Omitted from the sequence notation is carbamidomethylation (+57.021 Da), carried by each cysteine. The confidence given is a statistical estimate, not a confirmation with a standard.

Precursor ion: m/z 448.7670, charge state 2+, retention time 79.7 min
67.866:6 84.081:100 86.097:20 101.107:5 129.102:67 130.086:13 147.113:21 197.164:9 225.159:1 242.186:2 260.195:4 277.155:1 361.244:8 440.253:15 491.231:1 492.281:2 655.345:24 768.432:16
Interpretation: KLYMTLK [99%]
Calculated mass: 895.5201 Da | Matched intensity: 95% | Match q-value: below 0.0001 | From protein: Glycosyl transferase (PP_1786, Q88LZ0) | Residues whose order the peaks leave open: none
Labelled peaks:
ion	m/z
y1	147.113
y2	260.195
y3	361.244
y4	492.281
y5	655.345
y6	768.432
b2	242.186
y1-18	129.102
y1-17	130.086
b2-17	225.159
a1	101.107
p-17(2+)	440.253
LY internal	277.155
immonium K-17	84.081
immonium L/I	86.097

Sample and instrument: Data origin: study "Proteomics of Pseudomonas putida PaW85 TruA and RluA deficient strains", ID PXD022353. Taxon: Pseudomonas putida KT2440. Sample details: strain: PaW85 (KT2440 isogenic); material: whole cells; genotype: rluA deletion; medium: M9 glucose + casamino acids; time: mid-log phase. The peptides come from proteins digested with trypsin. Instrument | LTQ Orbitrap XL.